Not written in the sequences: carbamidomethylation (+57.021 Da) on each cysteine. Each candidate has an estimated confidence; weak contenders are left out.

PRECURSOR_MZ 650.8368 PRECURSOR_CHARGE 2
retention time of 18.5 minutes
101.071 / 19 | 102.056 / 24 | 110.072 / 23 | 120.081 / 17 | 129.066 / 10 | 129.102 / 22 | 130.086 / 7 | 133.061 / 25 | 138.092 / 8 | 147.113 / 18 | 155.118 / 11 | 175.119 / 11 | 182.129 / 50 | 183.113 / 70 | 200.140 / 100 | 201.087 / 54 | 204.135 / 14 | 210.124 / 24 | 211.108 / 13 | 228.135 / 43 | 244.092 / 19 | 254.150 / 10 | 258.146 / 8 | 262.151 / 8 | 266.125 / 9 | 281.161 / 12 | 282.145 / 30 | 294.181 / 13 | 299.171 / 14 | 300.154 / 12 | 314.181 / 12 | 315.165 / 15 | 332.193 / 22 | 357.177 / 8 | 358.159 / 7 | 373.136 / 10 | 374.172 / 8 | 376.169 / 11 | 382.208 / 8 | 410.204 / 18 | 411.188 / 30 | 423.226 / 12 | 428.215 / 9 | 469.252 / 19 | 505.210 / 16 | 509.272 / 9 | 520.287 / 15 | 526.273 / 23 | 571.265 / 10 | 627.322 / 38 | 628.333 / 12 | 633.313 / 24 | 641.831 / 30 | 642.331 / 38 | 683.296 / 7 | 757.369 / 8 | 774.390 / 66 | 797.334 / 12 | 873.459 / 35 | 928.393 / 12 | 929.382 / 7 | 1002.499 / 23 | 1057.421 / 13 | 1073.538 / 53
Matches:
  QVAEVFTGHQGK (99%)
Modifications: none
Molecular formula: C57H89N17O18
Calculated mass: 1299.6571 Da
Precursor mass error: +1.5 ppm
Backbone bonds with an ion: 10 of 11
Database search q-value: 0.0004
Observed mass: 1299.659 Da
Stretches of unproven order: Q1-V2
Explained peaks:
101.071 / 19 a1 | 102.056 / 24 E immonium | 110.072 / 23 H immonium | 120.081 / 17 F immonium | 129.066 / 10 n/a | 129.102 / 22 y1-H2O | 130.086 / 7 y1-NH3 | 133.061 / 25 n/a | 138.092 / 8 n/a | 147.113 / 18 y1 | 155.118 / 11 n/a | 175.119 / 11 n/a | 182.129 / 50 n/a | 183.113 / 70 n/a | 200.140 / 100 a2 | 201.087 / 54 int(AE) | 204.135 / 14 y2 | 210.124 / 24 b2-H2O | 211.108 / 13 b2-NH3 | 228.135 / 43 b2 | 244.092 / 19 n/a | 254.150 / 10 n/a | 258.146 / 8 n/a | 262.151 / 8 n/a | 266.125 / 9 int(HQ) | 281.161 / 12 b3-H2O | 282.145 / 30 b3-NH3 | 294.181 / 13 n/a | 299.171 / 14 b3 | 300.154 / 12 int(VAE) | 314.181 / 12 y3-H2O | 315.165 / 15 y3-NH3 | 332.193 / 22 y3 | 357.177 / 8 n/a | 358.159 / 7 n/a | 373.136 / 10 n/a | 374.172 / 8 n/a | 376.169 / 11 n/a | 382.208 / 8 n/a | 410.204 / 18 b4-H2O | 411.188 / 30 b4-NH3 | 423.226 / 12 n/a | 428.215 / 9 b4 | 469.252 / 19 y4 | 505.210 / 16 n/a | 509.272 / 9 b5-H2O | 520.287 / 15 n/a | 526.273 / 23 y5 | 571.265 / 10 n/a | 627.322 / 38 y6 | 628.333 / 12 n/a | 633.313 / 24 n/a | 641.831 / 30 prec-H2O 2+ | 642.331 / 38 prec-H2O 2+ 13C | 683.296 / 7 n/a | 757.369 / 8 y7-NH3 | 774.390 / 66 y7 | 797.334 / 12 n/a | 873.459 / 35 y8 | 928.393 / 12 n/a | 929.382 / 7 n/a | 1002.499 / 23 y9 | 1057.421 / 13 n/a | 1073.538 / 53 y10

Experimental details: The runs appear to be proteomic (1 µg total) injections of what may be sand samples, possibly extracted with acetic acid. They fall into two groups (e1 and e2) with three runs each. The proteins were cleaved with trypsin. For these spectra the fragmentation method was HCD.